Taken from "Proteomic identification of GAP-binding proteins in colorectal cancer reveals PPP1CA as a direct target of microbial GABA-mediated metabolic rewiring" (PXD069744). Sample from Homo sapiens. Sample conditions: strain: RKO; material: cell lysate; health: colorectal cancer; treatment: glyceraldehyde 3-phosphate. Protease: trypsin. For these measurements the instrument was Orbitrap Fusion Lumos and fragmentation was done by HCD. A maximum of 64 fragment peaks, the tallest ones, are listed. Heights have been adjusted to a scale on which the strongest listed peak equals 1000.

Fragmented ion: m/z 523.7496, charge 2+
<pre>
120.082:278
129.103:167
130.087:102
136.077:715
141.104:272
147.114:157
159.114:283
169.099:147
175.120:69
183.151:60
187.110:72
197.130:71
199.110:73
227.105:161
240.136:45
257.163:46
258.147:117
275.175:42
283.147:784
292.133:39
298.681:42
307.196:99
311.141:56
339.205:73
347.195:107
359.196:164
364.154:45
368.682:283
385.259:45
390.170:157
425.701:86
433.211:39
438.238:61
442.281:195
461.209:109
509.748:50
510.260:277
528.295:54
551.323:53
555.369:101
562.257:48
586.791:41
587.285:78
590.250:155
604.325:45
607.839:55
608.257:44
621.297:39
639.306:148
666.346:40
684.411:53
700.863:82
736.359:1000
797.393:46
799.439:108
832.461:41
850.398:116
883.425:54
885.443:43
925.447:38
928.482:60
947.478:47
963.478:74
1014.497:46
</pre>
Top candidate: YFPEYAEK 99%
Modifications: none; Mass error: +8.6 ppm; Share of listed intensity explained: 61%; Bond coverage: 6 of 7; Source protein: Omega-amidase NIT2 (NIT2, Q9NQR4); Taxon: Homo sapiens; Order taken from the database: A6-E7
Peak annotations: y1 at 147.11 | y3 at 347.20 | y4 at 510.26 | y5 at 639.31 | y6 at 736.36 | y6^2+ at 368.68 | y7 at 883.43 | b2 at 311.14 | y1-H2O at 129.10 | y1-NH3 at 130.09 | y2-H2O at 258.15 | y5-H2O at 621.30 | y7-H2O^2+ at 433.21 | a2 at 283.15 | int PE-CO at 199.11 | int PE at 227.11 | int EYA at 364.15 | int PEY at 390.17 | int PEYA at 461.21 | int PEYAE at 590.25 | imm(F) at 120.08 | imm(Y) at 136.08